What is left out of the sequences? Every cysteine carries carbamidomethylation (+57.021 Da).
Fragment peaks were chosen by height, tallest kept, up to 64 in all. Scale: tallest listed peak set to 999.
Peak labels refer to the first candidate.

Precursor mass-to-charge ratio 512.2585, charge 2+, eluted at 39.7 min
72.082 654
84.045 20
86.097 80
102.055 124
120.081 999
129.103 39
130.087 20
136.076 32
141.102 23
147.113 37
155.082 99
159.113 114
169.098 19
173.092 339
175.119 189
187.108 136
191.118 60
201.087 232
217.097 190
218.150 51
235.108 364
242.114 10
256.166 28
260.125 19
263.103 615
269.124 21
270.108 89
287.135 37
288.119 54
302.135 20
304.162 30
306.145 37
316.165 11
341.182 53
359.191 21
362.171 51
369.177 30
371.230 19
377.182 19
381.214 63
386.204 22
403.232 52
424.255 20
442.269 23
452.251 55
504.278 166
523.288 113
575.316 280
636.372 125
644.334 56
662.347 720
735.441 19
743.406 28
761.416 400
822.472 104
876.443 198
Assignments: 175.119 y1 +R, 304.162 y2 +E, 403.232 y3 +V, 504.278 y4 +T, 575.316 y5 +A, 662.347 y6 +S, 761.416 y7 +V, 381.214 y7++, 876.443 y8 +D, 263.103 b2 +FD, 362.171 b3 +V, 287.135 y2-NH3, 386.204 y3-NH3, 644.334 y6-H2O, 743.406 y7-H2O, 235.108 a2, 155.082 internal AT-H2O, 159.113 internal VS-CO, 169.098 internal VS-H2O, 173.092 internal AT, 187.108 internal VS, 242.114 internal SAT-H2O, 260.125 internal SAT, 302.135 internal DVS, 359.191 internal VSAT, 72.082 immonium V, 84.045 immonium E-H2O, 102.055 immonium E, 120.081 immonium F
What it could be: {"FDVSATVER": "99%"}
Modifications: none; Monoisotopic mass: 1022.5033 Da; Share of listed intensity explained: 79%; Bond coverage: 8 of 8; Protein match: Large ribosomal subunit protein uL2 (rplB, A1B030); Residues: 72-80; Taxon: Paracoccus denitrificans; Neutral mass: 1022.502 Da; Stretches of unproven order: none

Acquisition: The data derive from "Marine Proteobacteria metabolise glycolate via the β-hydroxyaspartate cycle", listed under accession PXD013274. Derived from Paracoccus denitrificans PD1222. Sample details: strain: PD1222; material: cells; time: mid-exponential phase; extract: SDS lysate, tryptic peptides (SP3). Enzyme: trypsin. The spectra were recorded on Q Exactive.